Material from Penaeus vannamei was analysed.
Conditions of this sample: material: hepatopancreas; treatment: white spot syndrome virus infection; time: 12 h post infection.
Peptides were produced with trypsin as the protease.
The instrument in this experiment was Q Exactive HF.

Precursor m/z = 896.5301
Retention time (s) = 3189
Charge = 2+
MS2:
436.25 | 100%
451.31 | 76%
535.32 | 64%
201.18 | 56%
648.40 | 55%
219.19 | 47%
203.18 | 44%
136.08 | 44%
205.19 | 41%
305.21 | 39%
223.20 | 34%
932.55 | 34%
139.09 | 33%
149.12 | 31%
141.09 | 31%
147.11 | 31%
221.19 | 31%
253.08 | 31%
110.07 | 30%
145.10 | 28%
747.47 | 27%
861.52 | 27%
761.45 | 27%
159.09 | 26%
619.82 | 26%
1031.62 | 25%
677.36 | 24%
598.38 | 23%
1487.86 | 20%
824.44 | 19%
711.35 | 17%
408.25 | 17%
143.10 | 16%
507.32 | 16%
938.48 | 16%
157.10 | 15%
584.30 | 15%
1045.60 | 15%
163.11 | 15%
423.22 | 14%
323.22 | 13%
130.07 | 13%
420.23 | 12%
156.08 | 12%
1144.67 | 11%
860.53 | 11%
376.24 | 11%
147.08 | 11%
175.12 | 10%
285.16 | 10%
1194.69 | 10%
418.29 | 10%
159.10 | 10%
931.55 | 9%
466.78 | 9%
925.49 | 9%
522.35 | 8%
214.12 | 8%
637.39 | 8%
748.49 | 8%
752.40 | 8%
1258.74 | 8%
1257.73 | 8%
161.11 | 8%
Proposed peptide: (+304.21)-MVLVNAVYFK(+304.21)
Assignment confidence: high
Chemical formula: C71[13C]14H138N18[15N]2O19S; Calculated monoisotopic mass: 1791.0578 Da; Precursor mass error: -6.8 ppm; Explained intensity: 41%; Bonds covered: 9 of 9; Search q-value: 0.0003; Neutral mass: 1791.046 Da
Fragment matches:
451.31,y(1)
598.38,y(2)
761.45,y(3)
860.53,y(4)
931.55,y(5)
1045.60,y(6)
1144.67,y(7)
1257.73,y(8)
436.25,b(1)
535.32,b(2)
648.40,b(3)
747.47,b(4)
861.52,b(5)
932.55,b(6)
1031.62,b(7)
1194.69,b(8)
408.25,a(1)
507.32,a(2)
285.16,VNA internal
136.08,Y immonium
1258.74,y(8) iso1